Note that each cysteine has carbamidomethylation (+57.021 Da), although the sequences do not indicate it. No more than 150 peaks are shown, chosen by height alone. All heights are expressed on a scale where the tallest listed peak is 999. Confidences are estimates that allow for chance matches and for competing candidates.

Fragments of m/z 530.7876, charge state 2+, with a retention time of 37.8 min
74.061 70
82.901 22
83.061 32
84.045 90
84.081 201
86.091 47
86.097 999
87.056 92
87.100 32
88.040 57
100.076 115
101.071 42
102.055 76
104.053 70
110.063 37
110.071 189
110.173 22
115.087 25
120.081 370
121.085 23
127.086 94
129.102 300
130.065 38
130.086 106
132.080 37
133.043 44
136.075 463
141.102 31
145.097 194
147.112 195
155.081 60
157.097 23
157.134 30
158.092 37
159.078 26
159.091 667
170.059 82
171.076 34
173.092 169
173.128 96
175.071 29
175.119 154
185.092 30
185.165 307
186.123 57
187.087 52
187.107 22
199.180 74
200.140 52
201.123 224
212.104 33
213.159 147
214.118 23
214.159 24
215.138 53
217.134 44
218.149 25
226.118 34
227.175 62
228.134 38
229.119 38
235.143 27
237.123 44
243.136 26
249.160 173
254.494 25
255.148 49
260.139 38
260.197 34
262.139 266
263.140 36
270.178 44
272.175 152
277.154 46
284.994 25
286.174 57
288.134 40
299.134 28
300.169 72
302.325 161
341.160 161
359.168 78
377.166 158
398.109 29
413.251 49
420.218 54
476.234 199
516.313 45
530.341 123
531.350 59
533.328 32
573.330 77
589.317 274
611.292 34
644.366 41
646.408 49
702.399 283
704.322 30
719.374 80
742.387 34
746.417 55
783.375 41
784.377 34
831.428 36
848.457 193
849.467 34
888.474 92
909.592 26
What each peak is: y1 147.112, y2 262.139, y3 377.166, y4 476.234, y5 589.317, y6 702.399, y7 888.474, b2 173.092, b3 359.168, y1-H2O 129.102, y1-NH3 130.086, b2-H2O 155.081, b3-H2O 341.160, a2 145.097, internal WLI 413.251, immonium T 74.061, immonium K-NH3 84.081, immonium L/I 86.097, immonium D 88.040, immonium W 159.091, immonium L/I isotope 87.100, y2 isotope 263.140
Leading candidate: ATWLIVDDK 0.99
Calculated mass: 1059.5601 Da; Mass error: +0.6 ppm; Intensity explained: 44%; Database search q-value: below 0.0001; Protein match: A-type flavoprotein lateral transfer candidate (QR46_4521, A0A132NN50); Species: Giardia duodenalis; Order not fixed by the main ion series: A1-T2

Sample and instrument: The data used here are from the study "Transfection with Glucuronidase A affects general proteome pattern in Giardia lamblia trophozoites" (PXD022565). Sampled organism(s): Giardia duodenalis assemblage B. Sample details: strain: WBC6; material: trophozoites; genotype: wild type (untransfected); medium: modified TYI-S-33. The peptides come from proteins digested with trypsin. Instrument: Q Exactive HF; fragmentation: HCD.